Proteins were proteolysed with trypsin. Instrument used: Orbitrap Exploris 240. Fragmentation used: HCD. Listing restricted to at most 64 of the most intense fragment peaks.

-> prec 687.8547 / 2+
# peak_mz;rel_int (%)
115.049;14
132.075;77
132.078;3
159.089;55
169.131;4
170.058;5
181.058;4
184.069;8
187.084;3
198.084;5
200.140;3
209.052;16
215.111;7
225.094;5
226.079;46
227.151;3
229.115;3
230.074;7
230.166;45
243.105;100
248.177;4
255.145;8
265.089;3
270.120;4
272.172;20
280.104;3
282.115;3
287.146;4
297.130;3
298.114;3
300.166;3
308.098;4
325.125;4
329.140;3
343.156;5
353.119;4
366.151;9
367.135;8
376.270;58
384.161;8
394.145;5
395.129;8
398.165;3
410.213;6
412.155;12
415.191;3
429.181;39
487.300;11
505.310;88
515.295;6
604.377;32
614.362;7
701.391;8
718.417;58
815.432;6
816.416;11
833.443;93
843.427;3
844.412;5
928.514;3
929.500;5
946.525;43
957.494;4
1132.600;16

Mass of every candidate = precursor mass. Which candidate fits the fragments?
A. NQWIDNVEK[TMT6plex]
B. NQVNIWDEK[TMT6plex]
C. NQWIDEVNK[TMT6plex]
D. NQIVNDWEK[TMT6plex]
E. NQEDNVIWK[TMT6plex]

A: NQWIDNVEK[TMT6plex].

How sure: 0.99
Peaks accounted for: b2 = 243.105; y5 = 833.443; y2 = 505.310; y4 = 718.417; y1 = 376.270; immonium W = 159.089; b2-NH3 = 226.079; cleaved tag = 230.166; y6 = 946.525; b3 = 429.181; y3 = 604.377; int WI-CO = 272.172; y7 = 1132.600; b3-NH3 = 412.155; y5-NH3 = 816.416; y2-H2O = 487.300; y4-NH3 = 701.391; a2 = 215.111; int DN = 230.074; y5-H2O = 815.432; b2-H2O = 225.094; int IDN = 343.156; y6-NH3 = 929.500; int DNV = 329.140; int WI = 300.166; int ID = 229.115; int WID = 415.191; y6-H2O = 928.514